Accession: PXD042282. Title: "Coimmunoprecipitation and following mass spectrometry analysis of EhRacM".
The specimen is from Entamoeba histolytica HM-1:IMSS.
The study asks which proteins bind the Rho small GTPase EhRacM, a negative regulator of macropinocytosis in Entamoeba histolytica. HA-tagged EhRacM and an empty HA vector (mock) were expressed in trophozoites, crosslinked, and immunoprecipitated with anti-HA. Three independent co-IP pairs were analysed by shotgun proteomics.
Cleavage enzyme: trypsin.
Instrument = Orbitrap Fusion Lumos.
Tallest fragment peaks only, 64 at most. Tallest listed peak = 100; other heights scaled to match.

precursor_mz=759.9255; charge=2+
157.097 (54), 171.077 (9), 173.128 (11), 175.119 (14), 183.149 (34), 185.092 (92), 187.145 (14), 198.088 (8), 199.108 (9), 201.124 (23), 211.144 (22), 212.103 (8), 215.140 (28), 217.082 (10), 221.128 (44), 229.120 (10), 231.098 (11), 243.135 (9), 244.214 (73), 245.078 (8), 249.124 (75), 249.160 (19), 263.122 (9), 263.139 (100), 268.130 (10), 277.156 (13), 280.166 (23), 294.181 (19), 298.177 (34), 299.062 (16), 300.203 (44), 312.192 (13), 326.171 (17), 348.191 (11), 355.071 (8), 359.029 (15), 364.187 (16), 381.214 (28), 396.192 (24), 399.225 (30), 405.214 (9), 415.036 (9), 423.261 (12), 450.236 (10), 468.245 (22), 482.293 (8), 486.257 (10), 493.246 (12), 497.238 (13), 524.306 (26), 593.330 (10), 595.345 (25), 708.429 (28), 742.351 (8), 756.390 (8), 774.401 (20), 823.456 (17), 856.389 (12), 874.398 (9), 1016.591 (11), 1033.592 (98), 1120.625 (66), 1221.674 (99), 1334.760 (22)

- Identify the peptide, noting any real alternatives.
  SPITSPLDLATYLK (99%)

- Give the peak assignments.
  a2: 157.10
PI-CO internal: 183.15
b2: 185.09
IT-CO internal: 187.15
LD-CO internal: 201.12
PI internal: 211.14
IT internal: 215.14
LD internal: 229.12
YL-CO internal: 249.16
YL internal: 277.16
b3-H2O: 280.17
PIT-H2O internal: 294.18
b3: 298.18
PIT internal: 312.19
PLD internal: 326.17
b4-H2O: 381.21
b4: 399.23
y3: 423.26
b5-H2O: 468.25
b5: 486.26
y4: 524.31
y5: 595.35
y6: 708.43
y7: 823.46
y9: 1033.59
y10: 1120.63
y11: 1221.67
y12: 1334.76

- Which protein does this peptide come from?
  Leucine-rich repeat containing protein (EHI_050930, C4LTW3), residues 259 to 272.